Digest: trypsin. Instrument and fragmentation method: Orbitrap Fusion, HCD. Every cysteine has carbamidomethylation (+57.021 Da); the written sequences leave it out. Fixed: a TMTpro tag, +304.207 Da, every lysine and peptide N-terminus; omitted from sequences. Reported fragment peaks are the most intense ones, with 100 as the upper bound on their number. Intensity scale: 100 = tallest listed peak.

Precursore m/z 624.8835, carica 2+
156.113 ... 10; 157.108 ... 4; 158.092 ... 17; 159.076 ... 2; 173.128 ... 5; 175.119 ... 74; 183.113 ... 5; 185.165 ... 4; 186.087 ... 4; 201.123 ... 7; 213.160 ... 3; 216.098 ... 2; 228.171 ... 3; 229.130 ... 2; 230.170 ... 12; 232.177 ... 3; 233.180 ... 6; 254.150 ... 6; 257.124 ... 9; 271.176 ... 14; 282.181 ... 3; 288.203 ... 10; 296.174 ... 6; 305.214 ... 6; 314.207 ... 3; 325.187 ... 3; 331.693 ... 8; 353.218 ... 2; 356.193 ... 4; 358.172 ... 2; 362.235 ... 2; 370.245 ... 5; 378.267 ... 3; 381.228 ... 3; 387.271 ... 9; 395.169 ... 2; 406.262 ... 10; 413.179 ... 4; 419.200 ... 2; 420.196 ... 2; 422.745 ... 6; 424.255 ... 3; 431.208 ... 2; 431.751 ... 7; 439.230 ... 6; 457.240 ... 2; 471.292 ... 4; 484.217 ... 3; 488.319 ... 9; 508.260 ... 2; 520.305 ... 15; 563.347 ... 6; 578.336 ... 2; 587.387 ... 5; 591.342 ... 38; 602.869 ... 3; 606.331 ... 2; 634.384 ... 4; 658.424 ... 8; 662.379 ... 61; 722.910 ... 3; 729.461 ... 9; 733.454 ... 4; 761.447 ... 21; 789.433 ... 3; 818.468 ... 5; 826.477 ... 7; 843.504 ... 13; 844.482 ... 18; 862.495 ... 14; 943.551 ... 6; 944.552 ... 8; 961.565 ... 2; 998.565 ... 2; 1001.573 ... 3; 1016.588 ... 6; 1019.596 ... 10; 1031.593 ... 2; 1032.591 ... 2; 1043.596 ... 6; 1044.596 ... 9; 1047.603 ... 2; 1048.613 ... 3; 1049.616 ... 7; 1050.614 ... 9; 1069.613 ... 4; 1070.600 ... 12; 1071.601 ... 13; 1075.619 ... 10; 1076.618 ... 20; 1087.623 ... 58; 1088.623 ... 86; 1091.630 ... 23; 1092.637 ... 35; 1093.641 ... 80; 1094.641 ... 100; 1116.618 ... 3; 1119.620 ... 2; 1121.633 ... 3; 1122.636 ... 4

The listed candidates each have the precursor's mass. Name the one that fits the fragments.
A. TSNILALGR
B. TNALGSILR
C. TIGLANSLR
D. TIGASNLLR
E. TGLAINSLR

TNALGSILR, choice B. Ion matches (b and y): 3 for A, 11 for B, 5 for C, 5 for D and 5 for E.

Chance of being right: 0.99
Fragment assignments:
  175.119 y1
  591.342 b3
  761.447 b5
  158.092 y1-NH3
  520.305 b2
  271.176 y2-NH3
  843.504 y8
  288.203 y2
  406.262 b1
  488.319 y4
  729.461 y7
  658.424 y6
  826.477 y8-NH3
  305.214 cleaved tag
  563.347 a3
  943.551 b7-H2O
  157.108 y1-H2O
  356.193 internal-NALG
  471.292 y4-NH3
  733.454 a5
  378.267 a1
  314.207 internal-SIL
  961.565 b7